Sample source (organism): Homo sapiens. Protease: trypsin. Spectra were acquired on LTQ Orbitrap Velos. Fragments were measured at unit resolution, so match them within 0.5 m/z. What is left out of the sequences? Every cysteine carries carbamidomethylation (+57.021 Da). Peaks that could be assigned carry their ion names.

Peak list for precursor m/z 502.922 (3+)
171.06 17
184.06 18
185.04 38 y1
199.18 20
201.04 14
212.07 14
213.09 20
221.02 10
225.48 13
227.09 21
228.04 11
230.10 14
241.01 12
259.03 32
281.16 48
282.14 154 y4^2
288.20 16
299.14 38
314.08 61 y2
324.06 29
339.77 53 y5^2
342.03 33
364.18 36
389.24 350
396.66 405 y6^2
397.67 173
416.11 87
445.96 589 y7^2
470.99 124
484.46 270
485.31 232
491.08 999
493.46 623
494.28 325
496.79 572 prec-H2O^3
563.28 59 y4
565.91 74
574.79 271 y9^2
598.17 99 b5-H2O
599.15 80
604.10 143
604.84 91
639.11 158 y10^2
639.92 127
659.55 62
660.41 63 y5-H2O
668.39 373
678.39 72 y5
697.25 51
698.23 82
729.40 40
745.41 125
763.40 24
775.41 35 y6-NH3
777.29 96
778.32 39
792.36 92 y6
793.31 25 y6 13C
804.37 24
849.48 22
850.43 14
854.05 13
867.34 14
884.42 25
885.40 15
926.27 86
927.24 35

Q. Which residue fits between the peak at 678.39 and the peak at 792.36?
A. Spacing 113.97 -> asparagine (N), residue mass 114.04.

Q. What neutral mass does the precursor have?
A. It is 1505.744 Da, since (m/z − 1.00728) × 3 gives that value.

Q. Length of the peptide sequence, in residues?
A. 12 residues.

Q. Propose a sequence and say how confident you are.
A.
1. QTEEQVNDLK[Label:13C(6)15N(2)]ER[Label:13C(6)15N(4)]: 99%

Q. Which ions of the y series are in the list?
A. y1, y2, y4, y5, y6, y7, y9 and y10.

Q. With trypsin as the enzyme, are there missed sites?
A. No.

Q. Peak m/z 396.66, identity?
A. m/z 396.66 = y6^2; the last 6 residues (NDLKER), charge 2+.